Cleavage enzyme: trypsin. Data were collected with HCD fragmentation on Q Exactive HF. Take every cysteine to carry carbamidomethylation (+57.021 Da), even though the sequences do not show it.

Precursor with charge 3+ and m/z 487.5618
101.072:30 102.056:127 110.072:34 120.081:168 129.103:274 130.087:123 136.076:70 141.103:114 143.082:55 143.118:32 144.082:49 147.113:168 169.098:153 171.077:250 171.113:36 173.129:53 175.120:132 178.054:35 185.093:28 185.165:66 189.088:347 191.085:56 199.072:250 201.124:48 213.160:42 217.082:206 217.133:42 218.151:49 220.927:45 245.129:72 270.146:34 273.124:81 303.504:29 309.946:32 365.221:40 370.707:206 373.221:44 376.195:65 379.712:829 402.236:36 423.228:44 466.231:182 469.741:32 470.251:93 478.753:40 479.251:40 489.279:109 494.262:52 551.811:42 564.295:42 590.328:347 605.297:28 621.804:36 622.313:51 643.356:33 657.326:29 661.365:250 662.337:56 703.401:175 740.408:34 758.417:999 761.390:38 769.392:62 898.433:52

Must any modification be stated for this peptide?
Yes - oxidation on M1.

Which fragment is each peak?
- y1 +K, 147.113
- y2 +A, 218.151
- y3 +F, 365.221
- y4 +E, 494.262
- y5 +Q, 622.313
- y6 +F, 769.392
- y7 +E, 898.433
- y9++ +TK, 564.295
- y10++ +D, 621.804
- y11++ +A, 657.326
- y1-H2O, 129.103
- y1-NH3, 130.087
- y2-NH3, 201.124
- y5-NH3, 605.297
- y6-H2O++, 376.195
- b5-H2O++, 273.124
- a2, 191.085
- precursor-CH4SO+++, 466.231
- immonium Q, 101.072
- immonium E, 102.056
- immonium F, 120.081

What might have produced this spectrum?
M[Oxidation]ADTKEFQEFAK
Confidence in the match: high
Competing matches: nothing close

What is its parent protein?
ABC transporter substrate-binding protein (KB449_10490, A0ABT6TEX3, Cohnella hashimotonis), residues 218 to 229.

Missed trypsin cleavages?
Uncut after K5; total 1.